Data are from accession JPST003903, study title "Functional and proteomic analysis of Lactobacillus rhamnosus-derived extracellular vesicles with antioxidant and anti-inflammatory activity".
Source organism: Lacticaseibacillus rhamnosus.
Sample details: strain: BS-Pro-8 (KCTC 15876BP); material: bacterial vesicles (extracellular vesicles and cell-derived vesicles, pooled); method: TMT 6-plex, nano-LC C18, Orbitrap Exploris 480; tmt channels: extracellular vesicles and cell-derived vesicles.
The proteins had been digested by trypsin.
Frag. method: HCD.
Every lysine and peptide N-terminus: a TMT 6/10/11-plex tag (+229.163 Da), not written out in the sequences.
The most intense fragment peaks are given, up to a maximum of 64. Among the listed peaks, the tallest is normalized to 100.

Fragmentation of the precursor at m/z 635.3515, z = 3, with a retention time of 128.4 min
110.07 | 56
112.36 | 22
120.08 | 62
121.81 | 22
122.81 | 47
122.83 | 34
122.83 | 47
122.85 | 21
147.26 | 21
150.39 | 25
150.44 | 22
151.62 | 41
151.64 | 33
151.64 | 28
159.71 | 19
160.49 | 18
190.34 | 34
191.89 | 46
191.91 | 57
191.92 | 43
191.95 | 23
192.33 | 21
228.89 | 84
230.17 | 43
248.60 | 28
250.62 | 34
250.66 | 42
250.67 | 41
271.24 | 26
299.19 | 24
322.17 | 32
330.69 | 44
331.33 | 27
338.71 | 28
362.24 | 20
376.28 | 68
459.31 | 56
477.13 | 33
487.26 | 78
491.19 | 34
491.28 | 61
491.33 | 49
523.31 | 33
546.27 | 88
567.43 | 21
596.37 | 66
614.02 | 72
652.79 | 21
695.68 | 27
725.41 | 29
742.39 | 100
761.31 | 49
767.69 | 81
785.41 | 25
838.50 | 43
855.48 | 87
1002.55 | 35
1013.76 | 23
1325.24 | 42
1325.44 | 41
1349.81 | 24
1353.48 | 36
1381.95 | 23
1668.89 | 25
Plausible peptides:
1. SNDPVLFLEHM(+15.99)K (99%)
Modifications: oxidation on M11
Error: +2.5 ppm
Explained intensity: 35%
Bond coverage: 7 of 11
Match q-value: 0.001
Neutral mass: 1903.033 Da
Peaks accounted for: 742.39: b5, 546.27: b3, 855.48: b6, 614.02: precursor-CH4SO³⁺, 376.28: y1, 596.37: y3-CH4SO, 120.08: immonium F, 459.31: y2-CH4SO, 110.07: immonium H, 330.69: y3²⁺, 230.17: tag ion, 838.50: y5-CH4SO, 1002.55: b7, 523.31: y2, 725.41: y4-CH4SO, 785.41: y11-H2O²⁺